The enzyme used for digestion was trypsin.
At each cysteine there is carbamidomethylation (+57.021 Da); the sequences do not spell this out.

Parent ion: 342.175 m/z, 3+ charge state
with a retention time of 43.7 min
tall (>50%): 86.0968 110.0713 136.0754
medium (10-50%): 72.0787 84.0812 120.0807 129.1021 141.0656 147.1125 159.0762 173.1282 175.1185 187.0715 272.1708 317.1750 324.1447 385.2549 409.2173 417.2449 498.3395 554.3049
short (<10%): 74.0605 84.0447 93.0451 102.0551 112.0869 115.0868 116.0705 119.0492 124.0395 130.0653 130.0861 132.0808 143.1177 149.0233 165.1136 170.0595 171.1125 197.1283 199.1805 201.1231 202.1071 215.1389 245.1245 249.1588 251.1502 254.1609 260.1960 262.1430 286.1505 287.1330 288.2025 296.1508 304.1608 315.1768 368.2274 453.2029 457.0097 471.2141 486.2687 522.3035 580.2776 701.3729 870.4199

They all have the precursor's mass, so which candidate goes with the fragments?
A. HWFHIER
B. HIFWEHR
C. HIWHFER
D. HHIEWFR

The answer is A.

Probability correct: 99%
Peaks accounted for: 84.0447 -> immonium E-H2O, 86.0968 -> immonium L/I, 102.0551 -> immonium E, 110.0713 -> immonium H, 112.0869 -> immonium R-NH3, 120.0807 -> immonium F, 175.1185 -> y1, 251.1502 -> int(HI), 286.1505 -> y2-H2O, 287.1330 -> y2-NH3, 296.1508 -> a2, 304.1608 -> y2, 324.1447 -> b2, 417.2449 -> y3, 453.2029 -> b3-H2O, 471.2141 -> b3, 554.3049 -> y4, 701.3729 -> y5, 870.4199 -> y6-NH3